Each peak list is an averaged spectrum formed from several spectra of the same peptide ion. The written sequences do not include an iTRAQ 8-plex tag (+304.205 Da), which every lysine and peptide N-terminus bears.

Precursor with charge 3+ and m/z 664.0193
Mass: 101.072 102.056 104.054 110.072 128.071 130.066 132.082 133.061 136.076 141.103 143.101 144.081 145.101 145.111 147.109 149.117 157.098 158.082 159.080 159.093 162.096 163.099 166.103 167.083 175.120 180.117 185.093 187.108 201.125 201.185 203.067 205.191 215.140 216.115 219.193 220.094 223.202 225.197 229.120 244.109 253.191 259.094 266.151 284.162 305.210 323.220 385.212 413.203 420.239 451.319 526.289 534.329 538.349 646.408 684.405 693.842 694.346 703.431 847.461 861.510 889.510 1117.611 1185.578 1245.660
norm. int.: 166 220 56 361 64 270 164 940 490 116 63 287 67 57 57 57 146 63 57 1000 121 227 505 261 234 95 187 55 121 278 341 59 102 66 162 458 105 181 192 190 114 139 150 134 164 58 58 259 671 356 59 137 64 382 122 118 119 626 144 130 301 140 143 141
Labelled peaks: 133.061 -> y(1) +N, 220.094 -> y(2) +S, 420.239 -> b(1) +D, 646.408 -> b(3) +LI, 703.431 -> b(4) +G, 889.510 -> b(5) +W, 1117.611 -> b(7) +ID, 1245.660 -> b(8) +Q, 203.067 -> y(2)-NH3, 861.510 -> a(5), 266.151 -> internal PSV-H2O, 284.162 -> internal PSV, 413.203 -> internal PSVE, 526.289 -> internal PSVEL, 101.072 -> Imm-Q, 102.056 -> Imm-E, 159.093 -> Imm-W, 305.210 -> tag ion
Likeliest peptide: DLIGWIDQPSVELSN, 99%
Molecular formula: C82[13C]7H140N21[15N]O29 | Monoisotopic mass: 1989.0362 Da | Explained intensity: 47% | Residues whose order the peaks leave open: I6-D7, P9-L13

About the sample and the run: Taxonomy: Escherichia coli. MS2 fragmentation method: HCD.